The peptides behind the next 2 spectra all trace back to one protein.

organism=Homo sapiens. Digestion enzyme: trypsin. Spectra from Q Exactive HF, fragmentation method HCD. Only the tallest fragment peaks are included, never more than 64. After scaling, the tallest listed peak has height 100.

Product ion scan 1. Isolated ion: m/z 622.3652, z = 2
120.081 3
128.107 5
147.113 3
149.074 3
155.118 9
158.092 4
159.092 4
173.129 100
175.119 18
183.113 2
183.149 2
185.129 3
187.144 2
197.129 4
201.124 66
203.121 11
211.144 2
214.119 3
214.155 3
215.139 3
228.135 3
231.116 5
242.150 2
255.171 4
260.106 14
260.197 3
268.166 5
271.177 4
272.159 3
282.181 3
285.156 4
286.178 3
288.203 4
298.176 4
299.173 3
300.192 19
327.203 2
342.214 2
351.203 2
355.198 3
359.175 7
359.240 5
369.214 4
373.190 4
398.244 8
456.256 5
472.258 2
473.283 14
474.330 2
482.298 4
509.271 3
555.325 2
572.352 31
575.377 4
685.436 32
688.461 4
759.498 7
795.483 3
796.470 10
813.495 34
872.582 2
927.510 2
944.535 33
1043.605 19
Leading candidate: SIVMQIVNALR
Confidence: 0.99
Marked peaks: 173.129 (a2); 201.124 (b2); 813.495 (y7); 944.535 (y8); 685.436 (y6); 572.352 (y5); 1043.605 (y9); 300.192 (b3); 175.119 (y1); 473.283 (y4); 260.106 (int(MQ)); 203.121 (int(VM-CO)); 796.470 (y7-NH3); 359.175 (int(VMQ)); 456.256 (y4-NH3); 231.116 (int(VM)); 359.240 (y3); 373.190 (int(MQI)); 271.177 (y2-NH3); 285.156 (int(VNA)); 288.203 (y2); 158.092 (y1-NH3); 214.119 (int(VN)); 214.155 (int(QI-CO)); 299.173 (int(NAL)); 185.129 (int(AL)); 282.181 (b3-H2O); 242.150 (int(QI)); 327.203 (int(IVN)); 342.214 (y3-NH3); 555.325 (y5-NH3); 183.113 (b2-H2O); 472.258 (int(IVMQ)); 927.510 (y8-NH3)
Probable second peptide in the scan: SIATLAITTLLK, charge 2, m/z 622.90; its peaks: 147.113 (y1); 260.197 (y2); 272.159 (b3); 474.330 (y4); 575.377 (y5); 688.461 (y6); 759.498 (y7); 872.582 (y8)

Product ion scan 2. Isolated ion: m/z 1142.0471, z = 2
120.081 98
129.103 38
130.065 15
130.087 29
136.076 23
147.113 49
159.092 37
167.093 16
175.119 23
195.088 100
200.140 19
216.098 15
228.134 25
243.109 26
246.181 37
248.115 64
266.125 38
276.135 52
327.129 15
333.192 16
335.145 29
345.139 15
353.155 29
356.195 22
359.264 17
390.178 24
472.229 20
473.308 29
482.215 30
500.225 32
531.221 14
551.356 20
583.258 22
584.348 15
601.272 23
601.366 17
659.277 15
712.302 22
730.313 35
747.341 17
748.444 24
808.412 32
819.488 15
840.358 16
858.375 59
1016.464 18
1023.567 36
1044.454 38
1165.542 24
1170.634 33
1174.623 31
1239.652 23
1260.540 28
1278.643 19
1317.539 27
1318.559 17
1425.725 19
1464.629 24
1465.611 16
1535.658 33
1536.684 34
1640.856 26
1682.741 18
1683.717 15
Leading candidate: HGASFTEQWTDGFAFQNLVK
Confidence: 0.99
Marked peaks: 195.088 (b2); 120.081 (imm F); 248.115 (b3-H2O); 858.375 (b8); 276.135 (int(FQ)); 147.113 (y1); 129.103 (y1-H2O); 266.125 (b3); 1044.454 (b9); 246.181 (y2); 159.092 (imm W); 1023.567 (y9); 730.313 (b7); 1535.658 (b14); 500.225 (b5); 482.215 (b5-H2O); 473.308 (y4); 130.087 (y1-NH3); 353.155 (b4); 335.145 (b4-H2O); 1260.540 (b11); 1317.539 (b12); 243.109 (int(QN)); 228.134 (int(NL)); 748.444 (y6); 1464.629 (b13); 390.178 (int(FQN)); 1239.652 (y11); 601.272 (b6); 583.258 (b6-H2O); 712.302 (b7-H2O); 356.195 (int(QNL)); 472.229 (a5); 1425.725 (y12); 200.140 (int(NL-CO)); 1016.464 (a9); 1682.741 (b15); 359.264 (y3); 601.366 (y5); 840.358 (b8-H2O); 167.093 (a2); 819.488 (y7); 216.098 (int(GAS)); 659.277 (b12++); 584.348 (y5-NH3); 531.221 (int(QWTD))

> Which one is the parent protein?
Serine/threonine-protein kinase tousled-like 1 (TLK1, Q9UKI8).

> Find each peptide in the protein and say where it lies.
HGASFTEQWTDGFAFQNLVK (308-327), SIVMQIVNALR (563-573).

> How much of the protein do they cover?
covered=31; length=766 residues; coverage=4%